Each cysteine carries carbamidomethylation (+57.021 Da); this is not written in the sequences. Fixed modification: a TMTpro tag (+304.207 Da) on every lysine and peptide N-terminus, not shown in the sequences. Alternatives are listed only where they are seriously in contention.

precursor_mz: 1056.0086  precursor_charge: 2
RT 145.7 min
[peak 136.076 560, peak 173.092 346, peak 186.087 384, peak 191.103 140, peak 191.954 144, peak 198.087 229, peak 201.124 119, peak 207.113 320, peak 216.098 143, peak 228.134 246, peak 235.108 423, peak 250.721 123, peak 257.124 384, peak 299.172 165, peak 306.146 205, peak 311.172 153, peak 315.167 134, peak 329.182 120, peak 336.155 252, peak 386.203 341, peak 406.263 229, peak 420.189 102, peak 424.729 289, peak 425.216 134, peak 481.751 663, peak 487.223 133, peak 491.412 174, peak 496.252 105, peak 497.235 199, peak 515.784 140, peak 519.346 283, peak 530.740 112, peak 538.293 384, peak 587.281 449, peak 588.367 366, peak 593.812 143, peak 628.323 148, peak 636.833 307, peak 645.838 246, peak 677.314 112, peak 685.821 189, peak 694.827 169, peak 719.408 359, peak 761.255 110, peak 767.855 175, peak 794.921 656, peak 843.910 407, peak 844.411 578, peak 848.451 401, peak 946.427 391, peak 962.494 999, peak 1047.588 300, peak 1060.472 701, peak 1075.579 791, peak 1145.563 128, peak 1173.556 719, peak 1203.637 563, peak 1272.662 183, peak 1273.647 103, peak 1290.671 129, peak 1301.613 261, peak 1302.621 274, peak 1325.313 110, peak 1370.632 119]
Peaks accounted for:
y2 +AT	191.103
b1 +T	406.263
b2 +L	519.346
b5 +S(+79.97)ME	946.427
b6 +N	1060.472
b7 +I	1173.556
b8 +Q	1301.613
y2-H2O	173.092
y3-H2O	336.155
b3-H3PO4	588.367
b4-H3PO4	719.408
b5-H3PO4	848.451
b6-H3PO4	962.494
b7-H3PO4	1075.579
b8-H3PO4	1203.637
b9-H3PO4	1290.671
b9-H2O	1370.632
a7	1145.563
int NA	186.087
int QS-H2O	198.087
int SL	201.124
int AY-CO	207.113
int QS	216.098
int NI	228.134
int AY	235.108
int NAA	257.124
int LNA	299.172
int AAY	306.146
int IQS-H2O	311.172
int SLN	315.167
int IQS	329.182
int SLNA	386.203
int NAAY	420.189
imm Y	136.076
b8 isotope	1302.621
Sequence: TLS(+79.97)MENIQSLNAAYAT
Estimated confidence: 99%
Modified residues: phosphorylation on S3 | Theoretical neutral mass: 2109.9978 Da | Share of listed intensity explained: 62% | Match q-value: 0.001 | Observed mass: 2110.003 Da | Specificity: one end was not made by the enzyme

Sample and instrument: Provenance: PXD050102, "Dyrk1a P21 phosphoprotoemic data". This one is from Mus musculus. Recorded for this sample: material: whole brain; time: postnatal day 21; extract: phosphopeptide immunoaffinity enrichment. The enzyme used for digestion was trypsin. Mass spectrometer: Orbitrap Fusion. Fragmentation method: HCD.